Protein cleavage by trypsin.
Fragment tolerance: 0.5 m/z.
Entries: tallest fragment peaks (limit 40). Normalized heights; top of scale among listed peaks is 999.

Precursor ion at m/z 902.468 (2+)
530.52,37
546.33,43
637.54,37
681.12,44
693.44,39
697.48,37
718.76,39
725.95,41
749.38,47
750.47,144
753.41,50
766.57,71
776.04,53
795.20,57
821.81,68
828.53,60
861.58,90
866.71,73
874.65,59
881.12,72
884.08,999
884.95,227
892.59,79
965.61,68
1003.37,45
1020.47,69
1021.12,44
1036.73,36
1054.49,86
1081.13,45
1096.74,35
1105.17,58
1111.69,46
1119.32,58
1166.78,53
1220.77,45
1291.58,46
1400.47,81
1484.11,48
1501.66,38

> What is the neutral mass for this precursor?
It comes to 1802.921 Da, via (m/z − 1.00728) × 2.

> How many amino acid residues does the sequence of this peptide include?
The peptide is 19 residues long.

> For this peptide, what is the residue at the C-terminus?
Lysine, symbol K.

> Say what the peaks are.
546.33 y6; 693.44 y7; 750.47 y8; 766.57 b8-H2O; 892.59 y10; 965.61 b10-H2O; 1003.37 y11-NH3; 1020.47 y11; 1054.49 b11; 1111.69 b12; 1220.77 y13; 1291.58 y14; 1400.47 b15; 1501.66 b16

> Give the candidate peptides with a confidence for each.
QALAEATVQAAGM(ox)AATGVK
P(correct): 99%

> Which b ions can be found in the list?
b11, b12, b15 and b16.

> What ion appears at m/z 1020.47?
The peak at m/z 1020.47 comes from y11, that is, the last 11 residues (QAAGMAATGVK), charge 1+.

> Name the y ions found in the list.
y6, y7, y8, y10, y11, y13 and y14.